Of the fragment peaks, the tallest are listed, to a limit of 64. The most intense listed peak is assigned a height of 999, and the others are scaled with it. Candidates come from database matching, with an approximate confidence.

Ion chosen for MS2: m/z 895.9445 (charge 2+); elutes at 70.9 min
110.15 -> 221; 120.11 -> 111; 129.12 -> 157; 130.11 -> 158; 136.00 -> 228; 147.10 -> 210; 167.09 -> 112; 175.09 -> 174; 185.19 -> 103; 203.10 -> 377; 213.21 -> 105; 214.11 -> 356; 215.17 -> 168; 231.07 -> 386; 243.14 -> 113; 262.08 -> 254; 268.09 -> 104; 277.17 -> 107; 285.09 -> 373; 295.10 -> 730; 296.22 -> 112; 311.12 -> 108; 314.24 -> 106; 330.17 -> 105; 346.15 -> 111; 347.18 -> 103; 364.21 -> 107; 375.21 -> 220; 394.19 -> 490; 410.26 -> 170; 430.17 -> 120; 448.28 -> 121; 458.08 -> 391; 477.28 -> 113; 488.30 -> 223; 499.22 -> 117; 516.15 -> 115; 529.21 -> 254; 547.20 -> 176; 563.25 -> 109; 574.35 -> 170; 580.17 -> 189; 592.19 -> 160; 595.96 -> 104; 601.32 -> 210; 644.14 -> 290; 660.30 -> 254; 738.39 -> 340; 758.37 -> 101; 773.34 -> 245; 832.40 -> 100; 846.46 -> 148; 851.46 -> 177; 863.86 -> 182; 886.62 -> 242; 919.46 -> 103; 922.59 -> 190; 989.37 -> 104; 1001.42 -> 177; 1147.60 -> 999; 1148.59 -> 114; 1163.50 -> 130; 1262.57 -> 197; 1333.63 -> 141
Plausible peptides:
* M[Oxidation]M[Oxidation]YADPQALHLLLDK 0.99
Molecular formula: C79H127N19O24S2; Error: +0.1 ppm; Matched intensity: 46%; Cleavages seen: 12 of 14; Measured neutral mass: 1789.874 Da; Order taken from the database: P6-Q7
Explained peaks: 1147.60 (y10), 295.10 (b2), 458.08 (b3), 738.39 (y6), 644.14 (b5), 262.08 (y2), 529.21 (b4), 136.00 (imm(Y)), 488.30 (y4), 110.15 (imm(H)), 375.21 (y3), 147.10 (y1), 601.32 (y5), 1262.57 (y11), 922.59 (y8), 851.46 (y7), 574.35 (y10++), 129.12 (y1-H2O), 1333.63 (y12), 430.17 (a3), 1148.59 (y10 isotope), 120.11 (a1)

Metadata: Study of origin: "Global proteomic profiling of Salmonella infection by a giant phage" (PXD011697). Sampled organism(s): Salmonella phage SPN3US. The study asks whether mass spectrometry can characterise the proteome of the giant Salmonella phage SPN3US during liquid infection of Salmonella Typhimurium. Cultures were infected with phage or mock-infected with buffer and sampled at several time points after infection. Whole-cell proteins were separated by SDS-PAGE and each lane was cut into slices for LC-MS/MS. Recorded for this sample: material: cells; medium: M9CA medium with glucose. Protease: trypsin. MS/MS acquired on Orbitrap Fusion Lumos. Fragment m/z values are accurate only to about 0.5.